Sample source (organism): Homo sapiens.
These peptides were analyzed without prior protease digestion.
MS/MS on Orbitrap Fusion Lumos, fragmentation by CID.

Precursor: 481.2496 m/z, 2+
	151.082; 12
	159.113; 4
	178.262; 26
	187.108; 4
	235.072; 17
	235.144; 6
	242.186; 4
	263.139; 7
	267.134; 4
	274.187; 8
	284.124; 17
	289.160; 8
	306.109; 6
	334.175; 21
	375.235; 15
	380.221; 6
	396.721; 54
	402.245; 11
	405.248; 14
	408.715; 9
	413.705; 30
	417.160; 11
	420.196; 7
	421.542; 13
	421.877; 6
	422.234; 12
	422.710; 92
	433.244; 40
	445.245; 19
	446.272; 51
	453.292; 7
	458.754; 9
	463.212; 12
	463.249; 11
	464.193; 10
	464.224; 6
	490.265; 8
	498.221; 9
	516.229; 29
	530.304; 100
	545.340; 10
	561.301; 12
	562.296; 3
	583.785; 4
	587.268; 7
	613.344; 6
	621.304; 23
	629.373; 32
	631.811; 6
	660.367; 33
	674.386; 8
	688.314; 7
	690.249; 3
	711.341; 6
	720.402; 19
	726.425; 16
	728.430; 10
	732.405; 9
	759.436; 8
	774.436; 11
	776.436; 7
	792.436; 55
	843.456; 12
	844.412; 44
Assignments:
m/z 274.19: y2
m/z 375.24: y3
m/z 446.27: y4
m/z 545.34: y5
m/z 660.37: y6
m/z 759.44: y7
m/z 380.22: y7^2+
m/z 417.16: b4
m/z 516.23: b5
m/z 587.27: b6
m/z 688.31: b7
m/z 844.41: b8
m/z 422.71: b8^2+
m/z 284.12: b3-18
m/z 498.22: b5-18
m/z 413.71: b8-18^2+
Ranking:
* DSVDVATRV	0.99
Formula: C39H68N12O16 | Calculated monoisotopic mass: 960.4876 Da | Precursor error: -3.1 ppm | Share of listed intensity explained: 35% | Bonds covered: 7 of 8 | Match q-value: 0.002 | Measured neutral mass: 960.485 Da | Stretches of unproven order: D1-S2